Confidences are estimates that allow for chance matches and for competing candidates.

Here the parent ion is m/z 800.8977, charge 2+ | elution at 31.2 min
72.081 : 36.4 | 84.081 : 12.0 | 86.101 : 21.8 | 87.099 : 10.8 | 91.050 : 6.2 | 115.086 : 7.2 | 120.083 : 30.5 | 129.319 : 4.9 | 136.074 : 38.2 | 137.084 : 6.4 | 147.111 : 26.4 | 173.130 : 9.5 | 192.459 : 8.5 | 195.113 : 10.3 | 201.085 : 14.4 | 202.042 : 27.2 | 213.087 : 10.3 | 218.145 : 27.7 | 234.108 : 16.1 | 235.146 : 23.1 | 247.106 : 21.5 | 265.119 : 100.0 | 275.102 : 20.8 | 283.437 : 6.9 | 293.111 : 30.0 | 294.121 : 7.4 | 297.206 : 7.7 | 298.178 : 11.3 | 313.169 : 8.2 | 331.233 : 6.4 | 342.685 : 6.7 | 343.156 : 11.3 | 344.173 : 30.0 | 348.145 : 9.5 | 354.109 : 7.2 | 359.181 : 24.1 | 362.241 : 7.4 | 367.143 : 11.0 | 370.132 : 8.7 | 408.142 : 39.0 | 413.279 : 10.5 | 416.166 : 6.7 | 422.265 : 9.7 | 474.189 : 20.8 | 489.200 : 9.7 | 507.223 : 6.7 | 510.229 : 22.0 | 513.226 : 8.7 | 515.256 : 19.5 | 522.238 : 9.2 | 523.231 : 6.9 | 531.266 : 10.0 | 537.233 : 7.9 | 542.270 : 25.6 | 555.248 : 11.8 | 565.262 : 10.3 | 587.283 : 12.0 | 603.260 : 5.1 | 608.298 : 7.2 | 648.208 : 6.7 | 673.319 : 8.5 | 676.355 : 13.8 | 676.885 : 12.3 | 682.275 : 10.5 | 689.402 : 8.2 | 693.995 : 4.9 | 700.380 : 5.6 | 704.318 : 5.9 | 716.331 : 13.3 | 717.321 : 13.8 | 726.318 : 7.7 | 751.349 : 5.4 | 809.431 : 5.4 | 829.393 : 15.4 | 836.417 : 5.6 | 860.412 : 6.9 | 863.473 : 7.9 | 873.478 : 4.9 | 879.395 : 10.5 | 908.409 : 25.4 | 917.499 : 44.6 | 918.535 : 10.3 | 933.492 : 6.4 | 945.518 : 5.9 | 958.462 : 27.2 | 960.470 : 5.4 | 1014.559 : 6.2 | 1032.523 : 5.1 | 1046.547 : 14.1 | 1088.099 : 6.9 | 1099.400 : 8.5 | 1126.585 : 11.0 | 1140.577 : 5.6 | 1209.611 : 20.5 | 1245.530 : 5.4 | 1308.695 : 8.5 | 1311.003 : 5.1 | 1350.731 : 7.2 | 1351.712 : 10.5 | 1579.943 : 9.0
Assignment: EYVYEDIMNLIAK
Probability correct: 0.99
Modified residues: none; Calculated monoisotopic mass: 1599.7854 Da; Precursor mass error: -2.9 ppm; Intensity explained: 35%; Bond coverage: 8 of 12; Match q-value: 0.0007; From protein: Citrate synthase (410059, A0A7M7R5Z7); Neutral mass: 1599.781 Da; Cleavage: one end was not made by the enzyme; Residues whose order the peaks leave open: E1-Y2, D6-I7, M8-L10
Fragment ions:
imm(V)	72.081
imm(K-NH3)	84.081
imm(Y)	136.074
y1	147.111
y2	218.145
a2	265.119
b2-H2O	275.102
b2	293.111
y3	331.233
internal YED	408.142
internal EDIM	489.200
y9-NH3^2	515.256
b4-H2O	537.233
b4	555.248
y6	689.402
y8	917.499
y9	1046.547
y10	1209.611
y11	1308.695

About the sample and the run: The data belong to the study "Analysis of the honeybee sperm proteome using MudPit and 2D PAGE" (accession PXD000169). The specimen is from Apis mellifera. The sample: material: sperm; time: adult male, 2-3 weeks after emergence; method: MudPIT, strong cation exchange then C18, Agilent QTOF. The peptides come from proteins digested with trypsin.